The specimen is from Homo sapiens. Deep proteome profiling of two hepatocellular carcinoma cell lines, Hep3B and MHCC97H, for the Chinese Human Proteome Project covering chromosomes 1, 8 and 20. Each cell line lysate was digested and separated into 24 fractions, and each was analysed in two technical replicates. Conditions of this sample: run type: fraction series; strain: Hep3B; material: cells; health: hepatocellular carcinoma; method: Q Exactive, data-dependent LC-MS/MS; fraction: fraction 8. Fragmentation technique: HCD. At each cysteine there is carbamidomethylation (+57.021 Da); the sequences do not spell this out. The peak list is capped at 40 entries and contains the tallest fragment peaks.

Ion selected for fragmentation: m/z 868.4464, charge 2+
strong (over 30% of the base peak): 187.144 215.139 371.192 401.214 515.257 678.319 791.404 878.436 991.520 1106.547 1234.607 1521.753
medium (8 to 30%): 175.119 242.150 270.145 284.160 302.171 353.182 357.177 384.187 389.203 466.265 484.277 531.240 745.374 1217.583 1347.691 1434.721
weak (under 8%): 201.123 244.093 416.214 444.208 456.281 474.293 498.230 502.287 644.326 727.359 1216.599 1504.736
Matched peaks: y1 175.119; y3 401.214; y4 515.257; y5 678.319; y6 791.404; y7 878.436; y8 991.520; y9 1106.547; y10 1234.607; y11 1347.691; y12 1434.721; y13 1521.753; b2 215.139; b3 302.171; b4 389.203; b5 502.287; b7 745.374; y3-NH3 384.187; y4-NH3 498.230; y10-H2O 1216.599; y10-NH3 1217.583; y13-NH3 1504.736; b3-H2O 284.160; b4-H2O 371.192; b5-H2O 484.277; b7-H2O 727.359; a2 187.144; a5 474.293; int(IS) 201.123; int(LQ) 242.150; int(QD) 244.093; int(LQD) 357.177; int(SSLQ) 416.214; int(SLQD) 444.208
Likeliest peptide: TISSLQDLSIYNPER - very strong
Modified residues: none | Protein: Insulin-like growth factor 2 mRNA-binding protein 2 (IGF2BP2, Q9Y6M1) | Precursor neutral mass: 1734.878 Da